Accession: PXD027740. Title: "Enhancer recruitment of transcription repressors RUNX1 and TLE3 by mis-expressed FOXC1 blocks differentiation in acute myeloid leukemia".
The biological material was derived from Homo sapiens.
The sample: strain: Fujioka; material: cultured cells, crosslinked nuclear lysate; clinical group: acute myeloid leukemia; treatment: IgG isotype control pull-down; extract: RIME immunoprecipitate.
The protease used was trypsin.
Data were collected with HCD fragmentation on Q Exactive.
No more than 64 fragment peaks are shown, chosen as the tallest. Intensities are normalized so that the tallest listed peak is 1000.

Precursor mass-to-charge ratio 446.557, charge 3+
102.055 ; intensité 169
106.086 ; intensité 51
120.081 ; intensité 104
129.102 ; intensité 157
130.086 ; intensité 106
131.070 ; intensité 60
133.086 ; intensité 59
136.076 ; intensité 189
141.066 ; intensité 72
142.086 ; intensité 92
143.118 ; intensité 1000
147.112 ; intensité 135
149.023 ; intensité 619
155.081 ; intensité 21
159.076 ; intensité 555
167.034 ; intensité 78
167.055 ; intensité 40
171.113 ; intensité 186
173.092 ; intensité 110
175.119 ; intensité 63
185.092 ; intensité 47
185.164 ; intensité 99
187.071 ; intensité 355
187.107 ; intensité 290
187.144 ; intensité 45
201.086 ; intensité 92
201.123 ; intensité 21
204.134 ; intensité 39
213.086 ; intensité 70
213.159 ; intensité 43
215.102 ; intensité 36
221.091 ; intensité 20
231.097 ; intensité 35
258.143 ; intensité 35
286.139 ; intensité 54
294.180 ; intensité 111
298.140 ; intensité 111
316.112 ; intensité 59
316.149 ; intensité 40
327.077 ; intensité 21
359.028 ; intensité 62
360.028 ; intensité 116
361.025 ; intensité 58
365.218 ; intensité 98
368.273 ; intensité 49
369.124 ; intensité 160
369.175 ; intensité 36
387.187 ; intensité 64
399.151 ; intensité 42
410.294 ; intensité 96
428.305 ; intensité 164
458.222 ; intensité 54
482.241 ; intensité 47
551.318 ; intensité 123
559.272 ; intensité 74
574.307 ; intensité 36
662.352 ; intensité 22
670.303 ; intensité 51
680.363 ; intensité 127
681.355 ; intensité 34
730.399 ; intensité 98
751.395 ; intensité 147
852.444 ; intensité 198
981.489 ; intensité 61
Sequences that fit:
* AVDAETAEK[Carboxymethyl]AFK (prob. 75%)
Fragment assignments:
y1: 147.112
y2: 294.180
y3: 365.218
y4: 551.318
y5: 680.363
y6: 751.395
y7: 852.444
y8: 981.489
b2: 171.113
b3: 286.139
y1-H2O: 129.102
y1-NH3: 130.086
y5-H2O: 662.352
y8-H2O²⁺: 482.241
a2: 143.118
a3: 258.143
DAE internal: 316.112
AEK[Carboxymethyl]-H2O internal: 369.175
AEK[Carboxymethyl] internal: 387.187
AEK[Carboxymethyl]A internal: 458.222
immonium E: 102.055
immonium F: 120.081